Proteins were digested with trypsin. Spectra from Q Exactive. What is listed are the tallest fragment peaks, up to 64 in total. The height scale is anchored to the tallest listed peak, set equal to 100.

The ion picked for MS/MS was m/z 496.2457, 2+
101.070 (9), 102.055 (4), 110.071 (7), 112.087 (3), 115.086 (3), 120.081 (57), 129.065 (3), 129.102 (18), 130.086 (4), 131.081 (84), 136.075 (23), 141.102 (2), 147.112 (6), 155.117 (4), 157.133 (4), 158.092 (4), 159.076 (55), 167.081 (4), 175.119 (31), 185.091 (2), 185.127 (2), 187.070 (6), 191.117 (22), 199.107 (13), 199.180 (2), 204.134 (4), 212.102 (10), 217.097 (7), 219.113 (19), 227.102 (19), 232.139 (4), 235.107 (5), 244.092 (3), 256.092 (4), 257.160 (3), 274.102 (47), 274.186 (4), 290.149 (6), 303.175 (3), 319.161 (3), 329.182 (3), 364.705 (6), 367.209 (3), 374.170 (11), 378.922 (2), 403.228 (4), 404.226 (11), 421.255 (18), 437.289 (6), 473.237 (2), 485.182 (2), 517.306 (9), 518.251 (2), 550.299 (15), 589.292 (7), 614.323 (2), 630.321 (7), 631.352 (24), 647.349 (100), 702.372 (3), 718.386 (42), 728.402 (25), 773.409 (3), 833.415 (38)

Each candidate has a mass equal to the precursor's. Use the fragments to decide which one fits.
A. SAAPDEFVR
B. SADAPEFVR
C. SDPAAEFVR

Answer: B

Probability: 0.99
Annotation:
647.349,y5
131.081,a2
120.081,Imm-F
159.076,b2
274.102,b3
718.386,y6
833.415,y7
175.119,y1
227.102,internal PE
421.255,y3
550.299,y4
199.107,internal PE-28
404.226,y3-17
374.170,internal PEF
630.321,y5-17
187.070,internal AD
102.055,Imm-E
158.092,y1-17
256.092,b3-18
274.186,y2
112.087,Imm-R-17
257.160,y2-17
473.237,internal PEFV